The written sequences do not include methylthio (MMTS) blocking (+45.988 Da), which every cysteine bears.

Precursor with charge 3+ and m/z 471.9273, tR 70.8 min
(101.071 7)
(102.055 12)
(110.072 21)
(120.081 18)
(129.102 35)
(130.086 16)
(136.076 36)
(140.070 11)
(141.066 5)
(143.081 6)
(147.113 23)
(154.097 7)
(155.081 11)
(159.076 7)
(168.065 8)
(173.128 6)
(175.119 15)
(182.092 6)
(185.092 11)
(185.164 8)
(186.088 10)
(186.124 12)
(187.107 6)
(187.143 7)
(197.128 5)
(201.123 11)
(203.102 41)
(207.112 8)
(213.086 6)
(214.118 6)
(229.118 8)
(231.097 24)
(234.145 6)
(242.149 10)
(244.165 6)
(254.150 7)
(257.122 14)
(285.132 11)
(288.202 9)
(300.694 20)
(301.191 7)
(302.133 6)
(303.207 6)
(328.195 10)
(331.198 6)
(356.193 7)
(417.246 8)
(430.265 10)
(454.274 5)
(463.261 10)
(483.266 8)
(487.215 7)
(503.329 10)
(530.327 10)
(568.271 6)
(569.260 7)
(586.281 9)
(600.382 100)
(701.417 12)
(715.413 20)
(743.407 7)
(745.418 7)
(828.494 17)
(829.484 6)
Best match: TEAANVLDPSLRK
Posterior probability: 99%
Molecular formula: C60H104N18O21
Monoisotopic mass: 1412.7623 Da
Mass error: -1.6 ppm
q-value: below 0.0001
Organism: Saccharomyces cerevisiae
Precursor neutral mass: 1412.760 Da
Peak assignments: imm. E 102.055 | y1-H2O 129.102 | y1-NH3 130.086 | y1 147.113 | a2 203.102 | b2-H2O 213.086 | b2 231.097 | AAN internal 257.122 | y5²⁺ 300.694 | b3 302.133 | AANV internal 356.193 | PSLR internal 454.274 | b5 487.215 | y4 503.329 | b6-H2O 568.271 | b6-NH3 569.260 | b6 586.281 | y5 600.382 | y6 715.413 | y7 828.494

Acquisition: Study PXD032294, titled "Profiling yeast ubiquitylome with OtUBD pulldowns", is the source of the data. Material from Saccharomyces cerevisiae was analysed. Sample conditions: material: whole cell lysate, affinity pulldown eluate; medium: YPD; time: mid-exponential phase. The enzyme used for digestion was trypsin. Recorded on Q Exactive.